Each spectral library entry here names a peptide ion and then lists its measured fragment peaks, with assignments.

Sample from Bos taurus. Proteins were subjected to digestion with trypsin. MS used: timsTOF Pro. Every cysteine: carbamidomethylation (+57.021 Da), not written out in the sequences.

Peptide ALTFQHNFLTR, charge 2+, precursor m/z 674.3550
199.11 6
223.15 23
240.16 6
251.15 11
286.17 5 b(3)
340.16 9
350.22 18
378.18 9
389.25 17 y(3)
415.23 6 b(4)-H2O
422.20 6
423.29 5
431.72 5
444.72 6
448.22 10
463.73 5
465.18 6
465.24 7
488.24 11
523.77 25
531.77 17 y(8) 2+
536.31 25 y(4)
543.28 7 b(5)-H2O
545.29 9
546.30 7
573.78 7 y(9)-NH3 2+
582.82 6
594.28 12
620.83 7
635.35 10
636.33 11
639.34 15
648.82 7
650.36 62 y(5)
653.34 6
656.84 9
665.35 10 precursor-H2O 2+
665.37 8
712.43 8
713.42 6
754.48 9
755.48 10
770.39 6 y(6)-NH3
787.41 100 y(6)
812.39 10 b(7)
819.39 8
883.53 12
898.45 9 y(7)-NH3
915.48 29 y(7)
917.47 6
933.44 14
959.47 6 b(8)
975.49 13
998.54 25
998.57 7
1037.53 5
1047.53 6
1062.54 27 y(8)
1072.55 6 b(9)
1088.57 11
1097.62 36
1159.59 6
1163.58 88 y(9)
1330.68 36
Reliability: near certain, 99%

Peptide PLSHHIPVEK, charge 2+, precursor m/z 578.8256
276.16 10 y(2)
287.65 9
326.17 17 int(PVE)
329.14 12
329.19 12
332.13 9
338.18 7 int(LSH)
338.19 9
355.21 8
362.15 9
363.15 9
373.99 8
383.72 8
389.22 9
389.24 8
393.23 8
404.74 12
407.24 19 a(4)
412.76 8
417.22 12 b(4)-H2O
430.24 8 y(7) 2+
435.23 28 b(4)
450.74 15
454.26 8 y(4)-H2O
460.21 8
470.22 14
472.27 79 y(4)
475.24 58 int(LSHH)
478.73 58
484.73 9
496.75 10
524.28 12
530.30 18 y(9) 2+
540.22 10
542.32 8
544.30 29 a(5)
554.81 14
555.28 11
570.31 11 precursor-NH3 2+
572.29 100 b(5)
576.32 23
585.36 58 y(5)
588.32 12
598.30 9
600.28 9
658.38 10
669.34 8
685.38 89 b(6)
706.41 8
721.40 7
722.41 37 y(6)
723.45 10
740.42 8
769.43 8
800.42 9
820.38 8
881.48 14 b(8)
881.53 10
883.50 11
946.51 32 y(8)
949.53 8
956.46 44
982.55 33
1059.58 19 y(9)
Reliability: near certain, 99%

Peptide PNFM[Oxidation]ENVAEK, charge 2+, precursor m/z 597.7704
258.15 3
331.18 5
345.15 5
347.19 7 y(3)
359.17 10 b(3)
361.15 3
367.78 7
391.13 6 int(M[Oxidation]EN)
397.18 3
443.20 5
451.67 3
457.18 5
506.20 12 b(4)
517.74 3
538.19 4 int(NFM[Oxidation]E)
543.24 3
543.27 7 y(5)-NH3
544.23 3
545.20 3
545.27 3
549.24 5 y(9) 2+
554.18 3
560.29 12 y(5)
566.28 12
571.26 3
583.77 3
588.77 6 precursor-H2O 2+
589.24 4
590.36 3
608.23 6
635.25 6 b(5)
665.27 4
670.27 6
672.34 5
681.25 4
689.34 23 y(6)
701.67 3
706.28 6
732.26 10 b(6)-NH3
749.29 21 b(6)
772.38 14 y(7)-CH4SO
784.36 7 b(7)-CH4SO
819.36 7
830.34 7 b(7)-H2O
836.37 26 y(7)
848.35 16 b(7)
885.36 3
902.38 4
919.39 15 b(8)
919.45 9 y(8)-CH4SO
929.43 3
967.41 3
983.45 52 y(8)
993.42 9
1033.49 20 y(9)-CH4SO
1079.47 7 y(9)-H2O
1097.49 13 y(9)
1098.48 4
1099.49 8
1108.44 5
1109.46 4
1113.51 8
1176.52 15
1194.53 100 precursor
Reliability: near certain, 99%